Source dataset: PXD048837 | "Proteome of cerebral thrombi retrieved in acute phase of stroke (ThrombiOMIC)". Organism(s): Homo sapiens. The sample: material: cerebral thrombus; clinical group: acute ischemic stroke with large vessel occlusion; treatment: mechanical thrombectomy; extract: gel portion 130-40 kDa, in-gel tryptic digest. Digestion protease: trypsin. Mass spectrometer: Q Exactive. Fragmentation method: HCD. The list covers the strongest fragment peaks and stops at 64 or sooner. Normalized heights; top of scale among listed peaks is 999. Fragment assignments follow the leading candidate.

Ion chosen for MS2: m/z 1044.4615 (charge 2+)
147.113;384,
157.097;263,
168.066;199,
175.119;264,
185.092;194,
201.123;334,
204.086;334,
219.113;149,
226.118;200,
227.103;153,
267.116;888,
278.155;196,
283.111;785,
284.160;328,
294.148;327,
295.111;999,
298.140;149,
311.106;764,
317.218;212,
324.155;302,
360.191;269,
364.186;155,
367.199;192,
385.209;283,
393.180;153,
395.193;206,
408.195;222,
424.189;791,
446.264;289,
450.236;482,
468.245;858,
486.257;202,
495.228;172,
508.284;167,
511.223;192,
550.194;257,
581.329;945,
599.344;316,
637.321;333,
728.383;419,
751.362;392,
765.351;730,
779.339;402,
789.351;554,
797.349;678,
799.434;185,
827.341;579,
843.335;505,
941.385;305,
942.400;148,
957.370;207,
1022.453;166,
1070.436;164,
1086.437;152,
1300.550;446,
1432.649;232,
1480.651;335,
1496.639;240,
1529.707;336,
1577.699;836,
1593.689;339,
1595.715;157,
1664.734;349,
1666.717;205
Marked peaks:
- y1 +K, 147.113
- y2 +M, 278.155
- y3 +D, 393.180
- y6 +PC(pam)Y, 827.341
- y7 +N, 941.385
- y8 +E, 1070.436
- y12, 1480.651
- y13 +P, 1577.699
- y13++, 789.351
- y14 +S, 1664.734
- b2 +M(ox)Y, 311.106
- b3 +I, 424.189
- b4 +S, 511.223
- b3-CH4SO, 360.191
- a2, 283.111
- PEA internal, 298.140
- PPE internal, 324.155
- YIS internal, 364.186
- PPEA internal, 395.193
- PC(pam)YD internal, 550.194
- PPEALE internal, 637.321
Candidate sequences:
1. M(ox)YISPPEALENPC(pam)YDMK (99%)
Mass error: +1.7 ppm | Bonds covered: 10 of 16 | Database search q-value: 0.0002 | From protein: Integrin beta-3 (ITGB3, P05106) | Observed mass: 2086.908 Da | Stretches of unproven order: M1-Y2, P6-L9, P12-Y14